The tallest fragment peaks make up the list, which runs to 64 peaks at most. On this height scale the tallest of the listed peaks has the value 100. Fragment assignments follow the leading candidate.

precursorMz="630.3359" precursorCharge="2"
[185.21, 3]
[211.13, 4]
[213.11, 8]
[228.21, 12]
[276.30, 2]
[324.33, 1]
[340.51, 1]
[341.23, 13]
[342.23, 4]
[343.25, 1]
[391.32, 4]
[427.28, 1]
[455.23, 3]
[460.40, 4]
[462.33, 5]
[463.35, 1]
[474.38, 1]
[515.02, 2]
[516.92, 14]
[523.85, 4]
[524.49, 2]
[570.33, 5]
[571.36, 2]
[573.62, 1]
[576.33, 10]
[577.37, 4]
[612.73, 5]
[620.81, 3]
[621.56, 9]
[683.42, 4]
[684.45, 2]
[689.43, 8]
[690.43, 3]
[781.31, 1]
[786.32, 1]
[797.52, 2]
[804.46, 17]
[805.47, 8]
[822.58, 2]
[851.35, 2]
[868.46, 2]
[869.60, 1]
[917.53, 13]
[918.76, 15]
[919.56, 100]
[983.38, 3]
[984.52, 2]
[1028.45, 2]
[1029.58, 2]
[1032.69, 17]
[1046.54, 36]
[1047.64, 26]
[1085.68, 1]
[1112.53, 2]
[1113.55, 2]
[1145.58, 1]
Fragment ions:
y2 +EK: 276.30
y3 +D: 391.32
y4 +A: 462.33
y5 +N: 576.33
y6 +L: 689.43
y7 +D: 804.46
y8 +L: 917.53
y9 +E: 1046.54
y9++: 523.85
b2 +IV: 213.11
b3 +E: 342.23
b4 +L: 455.23
b5 +D: 570.33
b6 +L: 683.42
b7 +N: 797.52
a2: 185.21
p-H2O++: 620.81
y4 13C: 463.35
b5 13C: 571.36
y5 13C: 577.37
b6 13C: 684.45
y6 13C: 690.43
y7 13C: 805.47
y9 13C: 1047.64
Best candidate: IVELDLNADEK selected as M+1 (confidence 90%); alternatively VQIPGYQDALR (confidence 5%)
Another sequence also explains some of the peaks.
Share of listed intensity explained: 44%; Precursor neutral mass: 1258.657 Da (M+1 peak); Order not shown by the fragments: I1-V2, E10-K11

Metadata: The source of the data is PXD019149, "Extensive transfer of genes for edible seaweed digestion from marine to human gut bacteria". The sample was sourced from Bacteroides thetaiotaomicron. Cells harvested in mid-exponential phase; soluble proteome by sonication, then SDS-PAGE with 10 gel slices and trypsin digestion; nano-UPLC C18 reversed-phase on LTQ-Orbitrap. Sample conditions: strain: 3731. Proteins were digested with trypsin. Precursors were fragmented using CID; instrument: LTQ Orbitrap Classic. Expect fragment mass errors of up to 0.5 m/z.